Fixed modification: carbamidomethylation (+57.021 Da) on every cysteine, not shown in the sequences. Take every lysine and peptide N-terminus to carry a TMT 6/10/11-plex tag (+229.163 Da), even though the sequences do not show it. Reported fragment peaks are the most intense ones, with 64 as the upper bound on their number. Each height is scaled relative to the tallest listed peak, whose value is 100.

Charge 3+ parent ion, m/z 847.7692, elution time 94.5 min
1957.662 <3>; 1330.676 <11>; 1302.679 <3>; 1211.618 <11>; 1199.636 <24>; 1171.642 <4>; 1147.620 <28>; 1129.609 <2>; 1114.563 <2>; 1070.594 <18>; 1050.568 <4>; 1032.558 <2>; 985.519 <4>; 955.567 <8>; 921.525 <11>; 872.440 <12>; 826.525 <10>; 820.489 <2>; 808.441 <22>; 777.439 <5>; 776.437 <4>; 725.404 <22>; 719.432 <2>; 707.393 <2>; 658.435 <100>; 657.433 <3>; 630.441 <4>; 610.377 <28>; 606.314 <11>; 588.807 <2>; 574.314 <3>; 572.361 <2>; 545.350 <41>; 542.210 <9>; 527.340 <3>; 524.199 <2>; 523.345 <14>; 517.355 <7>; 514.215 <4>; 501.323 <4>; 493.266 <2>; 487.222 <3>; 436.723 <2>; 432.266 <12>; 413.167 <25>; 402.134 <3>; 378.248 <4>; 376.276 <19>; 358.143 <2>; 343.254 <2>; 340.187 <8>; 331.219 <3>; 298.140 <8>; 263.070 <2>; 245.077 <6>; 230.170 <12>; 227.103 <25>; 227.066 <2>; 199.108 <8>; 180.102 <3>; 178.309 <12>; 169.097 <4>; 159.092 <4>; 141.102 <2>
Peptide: TTILPAEDEMPEIM[Oxidation]DSFK 99%
PTMs: oxidation on M14 | Monoisotopic mass: 2540.2796 Da | Mass error: +2.4 ppm | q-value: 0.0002 | Source protein: Glutamate--glyoxylate aminotransferase 1 (GGAT1, Q9LR30) | Taxon: Arabidopsis thaliana | Observed mass: 2540.286 Da | Residues whose order the peaks leave open: P5-A6
Marked peaks: internal PA-CO (141.102), internal PA (169.097), internal PE-CO (199.108), internal ED-H2O (227.066), internal PE (227.103), whole tag (230.170), internal ED (245.077), internal M[Oxidation]D (263.070), internal PAE (298.140), b1 (331.219), internal PEI (340.187), internal EMP (358.143), y1 (376.276), internal PAED (413.167), b2 (432.266), y5++ (436.723), internal PEIM[Oxidation] (487.222), y6++ (493.266), a3 (517.355), y2 (523.345), b3-H2O (527.340), internal PAEDE (542.210), b3 (545.350), y8-CH4SO++ (574.314), y8++ (606.314), y3 (610.377), a4 (630.441), b4 (658.435), y4-H2O (707.393), y4 (725.404), y5-CH4SO (808.441), b6 (826.525), y5 (872.440), y6-CH4SO (921.525), b7 (955.567), y6 (985.519), y7-CH4SO (1050.568), b8 (1070.594), y7 (1114.563), y8-CH4SO (1147.620), a9 (1171.642), b9 (1199.636), y8 (1211.618), a10 (1302.679), b10 (1330.676)

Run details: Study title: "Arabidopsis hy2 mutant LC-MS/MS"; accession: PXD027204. Sample origin: Arabidopsis thaliana. Seedlings lysed in urea/SDS buffer, FASP digestion, TMT6 labelling, offline pre-fractionation on Ultimate 3000, nano-LC-MS/MS on Orbitrap Fusion Lumos with EASY-nLC; Proteome Discoverer 2.1 and Scaffold Q+. The sample: strain: Col-4; material: seedlings; genotype: wild type; medium: half-strength Murashige and Skoog, 1% sucrose, agar; fraction: 5. Peptides were produced with trypsin as the protease. Run on Orbitrap Fusion Lumos, fragmented with HCD.